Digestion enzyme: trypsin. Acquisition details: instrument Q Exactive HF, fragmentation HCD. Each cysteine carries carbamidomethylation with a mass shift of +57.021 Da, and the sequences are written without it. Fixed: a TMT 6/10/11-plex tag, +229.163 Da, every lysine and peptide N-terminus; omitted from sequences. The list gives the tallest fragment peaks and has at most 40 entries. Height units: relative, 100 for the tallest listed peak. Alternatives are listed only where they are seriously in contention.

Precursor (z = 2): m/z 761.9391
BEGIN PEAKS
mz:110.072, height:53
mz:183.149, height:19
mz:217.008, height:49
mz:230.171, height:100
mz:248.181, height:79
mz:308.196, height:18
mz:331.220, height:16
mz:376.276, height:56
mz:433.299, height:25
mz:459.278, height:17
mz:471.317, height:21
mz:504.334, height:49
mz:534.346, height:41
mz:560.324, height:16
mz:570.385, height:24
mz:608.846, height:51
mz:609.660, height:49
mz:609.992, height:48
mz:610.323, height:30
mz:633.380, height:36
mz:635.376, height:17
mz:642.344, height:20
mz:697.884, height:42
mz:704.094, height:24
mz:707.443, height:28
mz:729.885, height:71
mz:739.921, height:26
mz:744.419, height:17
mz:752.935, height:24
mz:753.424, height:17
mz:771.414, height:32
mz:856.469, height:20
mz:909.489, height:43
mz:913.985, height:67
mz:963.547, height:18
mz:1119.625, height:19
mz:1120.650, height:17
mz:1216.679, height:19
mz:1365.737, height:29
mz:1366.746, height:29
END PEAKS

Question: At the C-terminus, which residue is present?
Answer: Lysine [K].

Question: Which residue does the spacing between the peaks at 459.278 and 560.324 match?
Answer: The distance between the peaks is 101.046, which fits the residue mass of threonine (T), 101.048.

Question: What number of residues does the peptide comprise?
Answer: It has 11 residues.

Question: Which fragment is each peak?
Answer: 376.276 = y1, 433.299 = y2, 504.334 = y3, 635.376 = y4, 963.547 = y8, 331.220 = b1, 459.278 = b2, 560.324 = b3, 752.935 = precursor-18^2, 753.424 = precursor-17^2, 230.171 = cleaved tag

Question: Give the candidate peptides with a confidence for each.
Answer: TQTGGTIMAGK
Confidence in the match: 99%